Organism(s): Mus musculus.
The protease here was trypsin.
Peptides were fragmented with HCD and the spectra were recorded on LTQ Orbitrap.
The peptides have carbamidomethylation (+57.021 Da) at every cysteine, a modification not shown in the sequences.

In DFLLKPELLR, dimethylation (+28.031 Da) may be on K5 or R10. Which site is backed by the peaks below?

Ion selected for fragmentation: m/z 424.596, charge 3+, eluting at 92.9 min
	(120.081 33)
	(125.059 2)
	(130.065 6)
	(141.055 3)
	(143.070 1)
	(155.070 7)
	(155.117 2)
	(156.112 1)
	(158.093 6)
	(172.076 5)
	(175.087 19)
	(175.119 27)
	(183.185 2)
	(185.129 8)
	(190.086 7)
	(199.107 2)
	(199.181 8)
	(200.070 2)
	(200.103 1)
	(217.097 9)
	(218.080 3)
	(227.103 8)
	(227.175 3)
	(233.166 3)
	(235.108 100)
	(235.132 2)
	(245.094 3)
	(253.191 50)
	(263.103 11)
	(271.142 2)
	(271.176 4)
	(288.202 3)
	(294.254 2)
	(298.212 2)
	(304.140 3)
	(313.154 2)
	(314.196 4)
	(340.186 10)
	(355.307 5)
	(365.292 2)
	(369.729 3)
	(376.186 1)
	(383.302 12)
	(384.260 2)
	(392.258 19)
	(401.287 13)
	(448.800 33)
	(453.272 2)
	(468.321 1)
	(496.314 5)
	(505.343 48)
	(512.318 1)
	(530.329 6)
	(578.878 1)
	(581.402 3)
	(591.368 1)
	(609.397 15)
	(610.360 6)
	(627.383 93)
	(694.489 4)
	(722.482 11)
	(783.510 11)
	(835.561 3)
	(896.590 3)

Compatible with y1 at 175.119, y3 at 401.287 and y5 at 627.383: K5. Not compatible: R10. The modification is placed on K5, which gives DFLLK(me2)PELLR.

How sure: 0.90
Matched peaks: y1 175.119, y2 288.202, y3 401.287, y4 530.329, y5 627.383, y5^2 314.196, y6 783.510, y6^2 392.258, y7 896.590, y7^2 448.800, y8^2 505.343, y9^2 578.878, b2 263.103, b3 376.186, y1-17 158.093, y2-17 271.176, y3-17 384.260, y4-18 512.318, y5-17 610.360, b2-18 245.094, a2 235.108, int. PE-28 199.107, int. LL-28 199.181, int. PE 227.103, int. LL 227.175, int. PEL 340.186, int. LLK(me2) 383.302, int. PELL 453.272, int. LK(me2)PE 496.314, F immonium 120.081